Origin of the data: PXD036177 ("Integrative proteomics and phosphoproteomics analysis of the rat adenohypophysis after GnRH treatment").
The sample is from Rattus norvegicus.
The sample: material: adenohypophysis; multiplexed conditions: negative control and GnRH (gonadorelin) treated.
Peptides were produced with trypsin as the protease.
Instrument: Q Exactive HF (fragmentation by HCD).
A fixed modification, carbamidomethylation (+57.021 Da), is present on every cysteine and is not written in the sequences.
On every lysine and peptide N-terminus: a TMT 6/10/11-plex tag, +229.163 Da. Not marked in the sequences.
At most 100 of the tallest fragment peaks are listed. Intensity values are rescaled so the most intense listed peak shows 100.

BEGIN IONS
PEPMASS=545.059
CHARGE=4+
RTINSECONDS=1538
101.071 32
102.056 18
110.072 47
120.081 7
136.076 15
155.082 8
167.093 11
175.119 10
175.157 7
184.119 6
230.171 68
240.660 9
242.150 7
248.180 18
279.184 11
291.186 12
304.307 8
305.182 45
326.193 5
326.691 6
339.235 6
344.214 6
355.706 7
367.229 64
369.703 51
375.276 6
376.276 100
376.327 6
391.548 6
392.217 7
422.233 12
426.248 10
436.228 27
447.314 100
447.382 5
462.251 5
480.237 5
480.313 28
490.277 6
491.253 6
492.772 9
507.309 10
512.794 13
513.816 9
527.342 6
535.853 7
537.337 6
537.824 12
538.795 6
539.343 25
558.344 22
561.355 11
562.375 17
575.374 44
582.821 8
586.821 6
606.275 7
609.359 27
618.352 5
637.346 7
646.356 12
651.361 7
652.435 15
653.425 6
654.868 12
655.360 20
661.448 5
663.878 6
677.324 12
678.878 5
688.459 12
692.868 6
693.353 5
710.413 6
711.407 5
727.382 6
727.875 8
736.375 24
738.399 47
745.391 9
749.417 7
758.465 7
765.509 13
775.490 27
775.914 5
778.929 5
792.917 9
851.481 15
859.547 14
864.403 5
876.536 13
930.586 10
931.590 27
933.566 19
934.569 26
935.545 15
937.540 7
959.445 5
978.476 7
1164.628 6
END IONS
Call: HLEELQANHTSLQAK
Certainty: very high, 99%
Modified residues: only the fixed ones
Molecular formula: C89[13C]8H159N25[15N]2O29
Monoisotopic mass: 2176.2006 Da
Share of listed intensity explained: 61%
Bond coverage: 13 of 14
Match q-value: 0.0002
Source protein: Coiled-coil domain-containing protein 93 (Ccdc93, Q5BJT7)
Organism: Rattus norvegicus
Precursor neutral mass: 2176.207 Da
Fragment annotation: immonium Q = 101.071 | immonium E = 102.056 | immonium H = 110.072 | b1++ = 184.119 | cleaved tag = 230.171 | b2++ = 240.660 | LQ internal = 242.150 | b3++ = 305.182 | a1 = 339.235 | b1 = 367.229 | b4++ = 369.703 | y1 = 376.276 | b5++ = 426.248 | y2 = 447.314 | b2 = 480.313 | b6++ = 490.277 | y7++ = 507.309 | y3-NH3 = 558.344 | y3 = 575.374 | b8++ = 582.821 | b3 = 609.359 | y10-H2O++ = 654.868 | y10-NH3++ = 655.360 | y10++ = 663.878 | y4 = 688.459 | b10-H2O++ = 692.868 | b10-NH3++ = 693.353 | y11-H2O++ = 711.407 | b11-H2O++ = 736.375 | b4 = 738.399 | b11++ = 745.391 | y5-NH3 = 758.465 | y5 = 775.490 | b12-H2O++ = 792.917 | b5 = 851.481 | y6 = 876.536 | b8 = 1164.628